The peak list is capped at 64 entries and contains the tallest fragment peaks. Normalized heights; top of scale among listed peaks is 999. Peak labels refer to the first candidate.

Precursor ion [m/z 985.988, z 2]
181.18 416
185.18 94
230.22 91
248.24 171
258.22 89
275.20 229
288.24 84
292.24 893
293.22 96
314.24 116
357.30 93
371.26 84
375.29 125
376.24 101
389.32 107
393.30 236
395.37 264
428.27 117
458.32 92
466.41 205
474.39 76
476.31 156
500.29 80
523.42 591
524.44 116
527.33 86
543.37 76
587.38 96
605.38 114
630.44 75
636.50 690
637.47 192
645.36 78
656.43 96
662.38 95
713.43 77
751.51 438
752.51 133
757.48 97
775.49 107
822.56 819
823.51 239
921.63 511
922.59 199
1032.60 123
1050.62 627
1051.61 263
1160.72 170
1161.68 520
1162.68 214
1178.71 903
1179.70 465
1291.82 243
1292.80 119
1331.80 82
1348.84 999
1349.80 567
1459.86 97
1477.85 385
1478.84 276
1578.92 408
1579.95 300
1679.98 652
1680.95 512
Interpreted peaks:
y2-H2O 230.22
y2 248.24
b2-NH3 275.20
b2 292.24
b3-H2O 375.29
b3 393.30
y3 395.37
y4 466.41
b4-H2O 476.31
y5 523.42
y5 M+1 524.44
b5-H2O 605.38
y6 636.50
y6 M+1 637.47
b6-H2O 662.38
y7 751.51
y7 M+1 752.51
b7-H2O 775.49
y8 822.56
y8 M+1 823.51
y9 921.63
y9 M+1 922.59
b9-H2O 1032.60
y10 1050.62
y10 M+1 1051.61
y11-H2O 1160.72
y11-NH3 1161.68
y11-NH3 M+1 1162.68
y11 1178.71
y11 M+1 1179.70
y12 1291.82
y12 M+1 1292.80
y13-NH3 1331.80
y13 1348.84
y13 M+1 1349.80
y14-H2O 1459.86
y14 1477.85
y14 M+1 1478.84
y15 1578.92
y15 M+1 1579.95
y16 1679.98
y16 M+1 1680.95
Peptide call: YQTTEGIQEVADLGAFTK (99%)
Molecular formula: C87H135N21O31 | Calculated monoisotopic mass: 1969.9633 Da | Share of listed intensity explained: 86% | Bonds covered: 15 of 17 | Observed mass: 1969.961 Da | Order taken from the database: Y1-Q2, T17-K18

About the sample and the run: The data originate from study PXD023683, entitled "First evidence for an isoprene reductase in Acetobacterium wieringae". Recorded for this sample: organism: enrichment culture (Acetobacterium wieringae and Comamonas sp.); material: cells; medium: H2/bicarbonate minimal medium; treatment: no isoprene; time: 10 days. The digesting enzyme was trypsin. Precursors were fragmented using HCD; instrument: Orbitrap Fusion Lumos. Low-resolution MS/MS; allow 0.5 m/z on fragment masses.